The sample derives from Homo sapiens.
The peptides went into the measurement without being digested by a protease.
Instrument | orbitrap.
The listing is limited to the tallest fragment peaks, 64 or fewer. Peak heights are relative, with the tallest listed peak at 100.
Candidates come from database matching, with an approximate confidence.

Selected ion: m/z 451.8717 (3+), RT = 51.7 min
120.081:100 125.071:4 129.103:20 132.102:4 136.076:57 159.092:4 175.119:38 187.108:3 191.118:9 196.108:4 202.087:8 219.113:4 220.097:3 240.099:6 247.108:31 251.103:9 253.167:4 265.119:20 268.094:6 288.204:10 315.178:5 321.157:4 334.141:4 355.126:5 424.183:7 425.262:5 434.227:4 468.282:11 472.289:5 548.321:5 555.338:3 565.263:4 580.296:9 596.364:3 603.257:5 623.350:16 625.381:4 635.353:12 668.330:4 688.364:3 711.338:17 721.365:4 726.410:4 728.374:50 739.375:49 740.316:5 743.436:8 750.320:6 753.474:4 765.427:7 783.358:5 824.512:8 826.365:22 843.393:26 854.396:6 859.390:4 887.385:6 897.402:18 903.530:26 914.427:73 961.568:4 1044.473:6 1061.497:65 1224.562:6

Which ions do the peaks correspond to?
175.119: y1; 468.282: y3; 843.393: y6; 914.427: y7; 1061.497: y8; 1224.562: y9; 580.296: y4-17; 711.338: y5-17; 826.365: y6-17; 897.402: y7-17; 1044.473: y8-17; 265.119: a2; 191.118: int FA-28; 219.113: int FA; 334.141: int FAD; 120.081: imm. F; 136.076: imm. Y

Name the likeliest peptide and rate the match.
EYFADMERHR
Est. probability: 0.99
Next best: n/a

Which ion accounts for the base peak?
Peak at m/z 120.081, assigned imm. F: the immonium ion of phenylalanine.

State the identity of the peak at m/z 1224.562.
mz=1224.562; ion=y9; description=the last 9 residues (YFADMERHR), charge 1+